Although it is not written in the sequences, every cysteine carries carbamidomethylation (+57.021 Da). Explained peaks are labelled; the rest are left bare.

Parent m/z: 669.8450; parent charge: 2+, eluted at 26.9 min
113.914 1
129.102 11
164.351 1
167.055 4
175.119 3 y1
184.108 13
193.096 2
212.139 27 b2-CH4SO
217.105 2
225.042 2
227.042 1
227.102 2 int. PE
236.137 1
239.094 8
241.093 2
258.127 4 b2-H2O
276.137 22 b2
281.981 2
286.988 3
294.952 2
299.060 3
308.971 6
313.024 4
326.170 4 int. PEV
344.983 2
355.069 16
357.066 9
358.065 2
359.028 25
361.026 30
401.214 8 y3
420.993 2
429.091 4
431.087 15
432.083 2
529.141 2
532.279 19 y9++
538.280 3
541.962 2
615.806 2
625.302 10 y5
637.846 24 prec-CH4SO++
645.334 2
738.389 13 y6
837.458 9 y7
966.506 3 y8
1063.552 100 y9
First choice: M[+15.9949]KPEVLSHPER
Confidence: very high
Mods: oxidation on M1 | Molecular formula: C57H95N17O18S | Monoisotopic mass: 1337.6762 Da | Matched intensity: 57% | From protein: Trehalase (TREH, O43280) | Residues: 142-152 | Species: Homo sapiens

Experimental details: The sample originates from Homo sapiens. Enzymatic digestion was performed using trypsin. MS/MS fragmentation: HCD.